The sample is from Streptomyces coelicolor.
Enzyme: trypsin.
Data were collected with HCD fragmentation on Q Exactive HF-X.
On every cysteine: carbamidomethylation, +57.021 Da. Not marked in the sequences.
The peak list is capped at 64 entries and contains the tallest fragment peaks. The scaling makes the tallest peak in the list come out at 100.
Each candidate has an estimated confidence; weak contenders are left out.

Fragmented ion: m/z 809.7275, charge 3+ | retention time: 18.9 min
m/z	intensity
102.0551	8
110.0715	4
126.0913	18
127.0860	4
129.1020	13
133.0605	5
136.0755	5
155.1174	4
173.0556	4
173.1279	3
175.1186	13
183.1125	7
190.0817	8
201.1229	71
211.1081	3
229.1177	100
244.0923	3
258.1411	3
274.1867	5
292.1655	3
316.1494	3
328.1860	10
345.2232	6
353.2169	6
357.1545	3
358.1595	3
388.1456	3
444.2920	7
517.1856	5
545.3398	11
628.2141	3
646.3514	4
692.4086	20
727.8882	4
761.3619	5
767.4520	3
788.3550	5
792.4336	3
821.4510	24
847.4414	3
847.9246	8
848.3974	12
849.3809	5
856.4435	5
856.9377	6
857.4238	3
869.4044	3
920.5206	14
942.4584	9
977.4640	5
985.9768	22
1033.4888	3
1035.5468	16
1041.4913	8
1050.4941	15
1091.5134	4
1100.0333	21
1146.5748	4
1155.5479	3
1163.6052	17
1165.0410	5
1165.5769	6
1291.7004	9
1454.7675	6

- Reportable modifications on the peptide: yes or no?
  Yes - acetylation on K18.

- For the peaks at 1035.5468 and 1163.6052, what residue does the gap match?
  Gap of 128.0584 observed, consistent with residue mass 128.0586 for glutamine (Q).

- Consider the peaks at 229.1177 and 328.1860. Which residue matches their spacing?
  A gap of 99.0683 fits valine (V), residue mass 99.0684.

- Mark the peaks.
  175.1186 → y1
274.1867 → y2
444.2920 → y3
545.3398 → y4
692.4086 → y5
821.4510 → y6
920.5206 → y7
1035.5468 → y8
1163.6052 → y9
1291.7004 → y10
646.3514 → y10^2+
1454.7675 → y11
727.8882 → y11^2+
856.4435 → y13^2+
942.4584 → y15^2+
985.9768 → y16^2+
1050.4941 → y17^2+
1100.0333 → y18^2+
229.1177 → b2
328.1860 → b3
1146.5748 → y9-NH3
847.9246 → y13-NH3^2+
977.4640 → y16-NH3^2+
1041.4913 → y17-H2O^2+
1091.5134 → y18-NH3^2+
1155.5479 → y19-H2O^2+
211.1081 → b2-H2O
201.1229 → a2
173.0556 → int GD
244.0923 → int DQ
292.1655 → int YK
316.1494 → int VES
358.1595 → int EVE
388.1456 → int SGDQ
102.0551 → E immonium
126.0913 → K(ac)-NH3 immonium
136.0755 → Y immonium
856.9377 → y13^2+ M+1

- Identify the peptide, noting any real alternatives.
  1. VEVESGDQEYKQDVEFTK(+42.01)VR | near certain, 99%

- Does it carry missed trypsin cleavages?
  Cleavage was missed after K11, for a total of 1.

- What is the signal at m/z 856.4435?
  At m/z 856.4435: y13^2+, corresponding to the last 13 residues (QEYKQDVEFTKVR), charge 2+.

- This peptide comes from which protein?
  Secreted protein (SCO1793, Q8CK18), residues 58 to 77.

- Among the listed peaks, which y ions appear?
  y1, y2, y3, y4, y5, y6, y7, y8, y9, y10, y11, y13, y15, y16, y17 and y18.